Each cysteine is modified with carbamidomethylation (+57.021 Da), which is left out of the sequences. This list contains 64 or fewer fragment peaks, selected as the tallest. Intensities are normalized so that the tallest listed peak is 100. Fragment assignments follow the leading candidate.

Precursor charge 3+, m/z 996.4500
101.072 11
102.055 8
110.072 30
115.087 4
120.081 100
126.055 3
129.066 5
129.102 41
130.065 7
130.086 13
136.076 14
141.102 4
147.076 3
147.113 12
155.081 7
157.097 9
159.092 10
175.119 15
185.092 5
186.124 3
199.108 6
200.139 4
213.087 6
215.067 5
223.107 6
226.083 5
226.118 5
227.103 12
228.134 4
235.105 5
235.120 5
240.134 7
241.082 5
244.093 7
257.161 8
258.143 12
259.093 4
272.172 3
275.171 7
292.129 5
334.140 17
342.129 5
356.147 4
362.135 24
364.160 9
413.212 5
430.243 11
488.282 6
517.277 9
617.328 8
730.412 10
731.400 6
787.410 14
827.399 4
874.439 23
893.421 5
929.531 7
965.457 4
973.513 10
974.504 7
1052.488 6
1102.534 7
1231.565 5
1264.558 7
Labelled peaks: 102.055 imm E, 120.081 imm F, 157.097 a2, 159.092 imm W, 175.119 y1, 185.092 b2, 413.212 y4-NH3, 430.243 y4, 517.277 y5, 787.410 y8, 874.439 y9, 973.513 y10, 1052.488 b11, 1102.534 y11, 1264.558 b13
First choice: SPGSGNARPNNPDWGTFEEVSGNVSPGTR picked at isotope +1
Probability: 85%
Lower-ranked matches: none of these, probability 15%
Elemental formula: C125H188N40O46
Theoretical neutral mass: 2985.3601 Da
Backbone bonds with an ion: 10 of 28
From protein: Fibrinogen alpha chain (FGA, P02671)
Precursor neutral mass: 2986.328 Da (M+1 peak)

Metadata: Organism of origin: Homo sapiens. The sample: material: peripheral blood mononuclear cells; treatment: inflammatory stimulation plus dexamethasone; extract: nuclear proteins; method: Q Exactive LC-MS/MS. Fragmented using HCD.